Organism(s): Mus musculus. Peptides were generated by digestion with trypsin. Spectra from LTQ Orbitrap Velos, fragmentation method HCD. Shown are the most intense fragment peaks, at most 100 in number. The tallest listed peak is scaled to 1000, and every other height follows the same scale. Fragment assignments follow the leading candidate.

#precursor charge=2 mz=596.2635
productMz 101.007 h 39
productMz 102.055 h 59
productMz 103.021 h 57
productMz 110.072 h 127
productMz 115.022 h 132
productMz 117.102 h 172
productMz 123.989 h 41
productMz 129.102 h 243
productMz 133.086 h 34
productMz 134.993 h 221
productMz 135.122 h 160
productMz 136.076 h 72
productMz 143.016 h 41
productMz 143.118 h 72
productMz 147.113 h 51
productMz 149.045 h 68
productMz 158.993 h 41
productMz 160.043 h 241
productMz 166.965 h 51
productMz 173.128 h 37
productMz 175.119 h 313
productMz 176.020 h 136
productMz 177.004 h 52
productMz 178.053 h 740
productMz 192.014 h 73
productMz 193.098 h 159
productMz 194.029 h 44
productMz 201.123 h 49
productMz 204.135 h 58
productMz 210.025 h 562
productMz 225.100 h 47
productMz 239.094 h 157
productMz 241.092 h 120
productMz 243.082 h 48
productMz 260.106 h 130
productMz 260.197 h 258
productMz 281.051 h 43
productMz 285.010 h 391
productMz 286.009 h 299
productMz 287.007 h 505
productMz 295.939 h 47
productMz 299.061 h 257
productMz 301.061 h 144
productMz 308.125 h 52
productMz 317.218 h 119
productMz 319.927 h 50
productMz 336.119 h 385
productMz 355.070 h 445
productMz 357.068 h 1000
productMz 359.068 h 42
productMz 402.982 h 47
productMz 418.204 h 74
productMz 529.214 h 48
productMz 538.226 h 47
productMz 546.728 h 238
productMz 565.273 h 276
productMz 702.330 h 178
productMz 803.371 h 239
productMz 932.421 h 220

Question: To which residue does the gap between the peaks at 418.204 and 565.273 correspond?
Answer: Measured gap 147.069 versus residue mass 147.068: a match to phenylalanine (F).

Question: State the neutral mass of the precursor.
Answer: First m/z − 1.00728, then × 2: 1190.512 Da.

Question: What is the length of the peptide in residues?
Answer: The peptide has 9 residues.

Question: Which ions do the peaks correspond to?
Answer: 102.06 imm(E) | 110.07 imm(H) | 175.12 y1+ | 260.11 b2+ | 418.20 y3+ | 546.73 y8++ | 565.27 y4+ | 702.33 y5+ | 803.37 y6+ | 932.42 y7+

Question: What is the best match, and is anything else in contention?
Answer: {"VC(cam)ETHFQDR": "99%"}

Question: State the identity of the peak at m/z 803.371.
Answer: The peak at m/z 803.371 is y6+: the last 6 residues (THFQDR), charge 1+.